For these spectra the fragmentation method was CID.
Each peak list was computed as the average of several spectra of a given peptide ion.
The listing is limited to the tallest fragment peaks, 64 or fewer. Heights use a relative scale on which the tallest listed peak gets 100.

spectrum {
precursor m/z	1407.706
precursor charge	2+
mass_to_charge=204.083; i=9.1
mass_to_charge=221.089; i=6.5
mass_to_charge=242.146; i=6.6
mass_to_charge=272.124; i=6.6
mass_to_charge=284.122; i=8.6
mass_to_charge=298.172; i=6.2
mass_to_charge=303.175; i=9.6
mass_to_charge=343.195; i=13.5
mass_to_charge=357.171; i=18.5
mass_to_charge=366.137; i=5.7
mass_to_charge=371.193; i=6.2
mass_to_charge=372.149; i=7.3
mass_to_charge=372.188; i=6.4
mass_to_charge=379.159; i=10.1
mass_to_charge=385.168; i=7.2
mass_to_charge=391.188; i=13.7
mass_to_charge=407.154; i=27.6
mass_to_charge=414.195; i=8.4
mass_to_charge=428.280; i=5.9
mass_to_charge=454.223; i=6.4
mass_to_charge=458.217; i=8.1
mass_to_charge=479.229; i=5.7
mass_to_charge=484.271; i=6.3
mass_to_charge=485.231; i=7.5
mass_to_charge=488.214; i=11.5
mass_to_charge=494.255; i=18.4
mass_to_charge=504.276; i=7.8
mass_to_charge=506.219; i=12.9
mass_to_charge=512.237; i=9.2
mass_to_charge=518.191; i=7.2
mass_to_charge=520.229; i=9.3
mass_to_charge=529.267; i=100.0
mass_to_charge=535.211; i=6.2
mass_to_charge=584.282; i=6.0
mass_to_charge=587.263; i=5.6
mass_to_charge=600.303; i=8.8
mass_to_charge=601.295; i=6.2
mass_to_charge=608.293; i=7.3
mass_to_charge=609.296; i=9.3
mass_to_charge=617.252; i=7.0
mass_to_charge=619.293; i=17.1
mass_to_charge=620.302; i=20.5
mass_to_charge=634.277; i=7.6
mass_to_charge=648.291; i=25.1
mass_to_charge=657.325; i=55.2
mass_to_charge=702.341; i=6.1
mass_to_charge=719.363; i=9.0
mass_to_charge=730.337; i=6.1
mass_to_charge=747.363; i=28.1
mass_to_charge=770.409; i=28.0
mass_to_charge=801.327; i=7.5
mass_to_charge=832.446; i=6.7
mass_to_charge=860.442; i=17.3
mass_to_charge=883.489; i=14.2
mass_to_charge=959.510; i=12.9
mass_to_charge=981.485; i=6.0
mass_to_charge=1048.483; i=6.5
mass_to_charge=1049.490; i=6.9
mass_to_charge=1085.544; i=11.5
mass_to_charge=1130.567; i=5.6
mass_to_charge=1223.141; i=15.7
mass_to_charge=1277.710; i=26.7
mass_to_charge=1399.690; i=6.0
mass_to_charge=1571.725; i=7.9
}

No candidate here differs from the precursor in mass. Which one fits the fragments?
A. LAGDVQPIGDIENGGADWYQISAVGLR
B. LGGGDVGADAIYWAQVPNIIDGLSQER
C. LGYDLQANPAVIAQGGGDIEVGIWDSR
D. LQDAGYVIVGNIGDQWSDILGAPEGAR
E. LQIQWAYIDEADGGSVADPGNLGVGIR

D, namely LQDAGYVIVGNIGDQWSDILGAPEGAR. b and y ion matches: 3 for A, 1 for B, 1 for C, 17 for D and 1 for E.

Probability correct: 0.99
Matched peaks: 221.089 -> int GY | 242.146 -> b2 | 284.122 -> int PEG | 303.175 -> y3 | 357.171 -> b3 | 372.149 -> int QDAG | 391.188 -> int AGYV | 407.154 -> int DAGY | 414.195 -> int IGDQ | 485.231 -> b5 | 512.237 -> y5-NH3 | 529.267 -> y5 | 600.303 -> y6 | 620.302 -> a6 | 648.291 -> b6 | 657.325 -> y7 | 719.363 -> a7 | 730.337 -> b7-NH3 | 747.363 -> b7 | 770.409 -> y8 | 832.446 -> a8 | 860.442 -> b8 | 883.489 -> y9 | 959.510 -> b9 | 981.485 -> y10-NH3 | 1085.544 -> y11 | 1130.567 -> b11 | 1399.690 -> y13 | 1571.725 -> y15